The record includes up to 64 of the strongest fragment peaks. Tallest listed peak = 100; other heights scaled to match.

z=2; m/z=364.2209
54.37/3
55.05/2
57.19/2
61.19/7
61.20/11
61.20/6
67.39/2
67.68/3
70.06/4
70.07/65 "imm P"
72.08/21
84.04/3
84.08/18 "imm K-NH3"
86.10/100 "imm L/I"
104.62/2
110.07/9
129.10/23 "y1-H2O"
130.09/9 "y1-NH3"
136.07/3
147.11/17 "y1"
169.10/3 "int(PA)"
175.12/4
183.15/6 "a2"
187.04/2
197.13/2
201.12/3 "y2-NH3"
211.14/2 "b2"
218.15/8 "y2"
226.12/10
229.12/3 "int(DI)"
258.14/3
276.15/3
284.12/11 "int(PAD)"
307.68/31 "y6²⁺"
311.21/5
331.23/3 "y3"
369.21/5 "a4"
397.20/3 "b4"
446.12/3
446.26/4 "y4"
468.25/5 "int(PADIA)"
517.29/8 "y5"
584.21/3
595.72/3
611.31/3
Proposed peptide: LPADIAK (confidence 99%)
Modified residues: none; Calculated monoisotopic mass: 726.4276 Da; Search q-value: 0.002; Observed mass: 726.427 Da; Order taken from the database: none

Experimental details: Digest: trypsin. For these measurements the instrument was Q Exactive and fragmentation was done by HCD.